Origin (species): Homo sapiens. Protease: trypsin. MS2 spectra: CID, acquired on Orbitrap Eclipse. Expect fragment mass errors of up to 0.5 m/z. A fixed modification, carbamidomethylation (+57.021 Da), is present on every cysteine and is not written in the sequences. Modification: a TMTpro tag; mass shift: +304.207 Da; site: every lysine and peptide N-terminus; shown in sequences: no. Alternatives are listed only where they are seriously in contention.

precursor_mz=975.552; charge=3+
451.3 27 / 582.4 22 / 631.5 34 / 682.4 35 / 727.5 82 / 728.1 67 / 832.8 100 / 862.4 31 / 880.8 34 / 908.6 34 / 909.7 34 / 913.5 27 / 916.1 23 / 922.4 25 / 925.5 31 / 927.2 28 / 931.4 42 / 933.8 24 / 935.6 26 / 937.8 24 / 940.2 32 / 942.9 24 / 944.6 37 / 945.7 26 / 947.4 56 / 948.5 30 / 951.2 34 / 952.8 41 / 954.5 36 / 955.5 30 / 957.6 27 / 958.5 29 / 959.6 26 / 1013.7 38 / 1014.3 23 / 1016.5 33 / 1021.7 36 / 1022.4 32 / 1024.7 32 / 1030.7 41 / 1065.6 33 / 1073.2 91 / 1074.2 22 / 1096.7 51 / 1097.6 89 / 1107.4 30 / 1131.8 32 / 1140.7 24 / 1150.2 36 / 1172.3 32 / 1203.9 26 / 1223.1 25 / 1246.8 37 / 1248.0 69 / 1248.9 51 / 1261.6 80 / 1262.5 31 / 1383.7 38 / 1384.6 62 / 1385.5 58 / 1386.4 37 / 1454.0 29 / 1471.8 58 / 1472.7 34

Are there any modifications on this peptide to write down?
Modifications to report: none.

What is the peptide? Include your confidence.
VDYIIIKPLPGYSCDMK, probability 99%

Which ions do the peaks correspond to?
451.3 y1, 582.4 y2, 631.5 y8++, 682.4 b3, 832.8 b9++, 908.6 b5, 944.6 y5, 945.7 y5 isotope, 952.8 y11++, 1021.7 b6, 1065.6 y13++, 1172.3 b15++, 1203.9 y15++, 1261.6 y8 or y16++, 1454.0 b7, 1471.8 y10, 1472.7 y10 isotope

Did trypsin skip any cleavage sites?
The peptide contains none.

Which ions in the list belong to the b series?
b3, b5, b6, b7, b9 and b15.

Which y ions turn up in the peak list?
y1, y2, y5, y8, y10, y11, y13 and y15.

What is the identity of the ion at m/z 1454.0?
Assignment for m/z 1454.0: b7, i.e. the first 7 residues (VDYIIIK), charge 1+.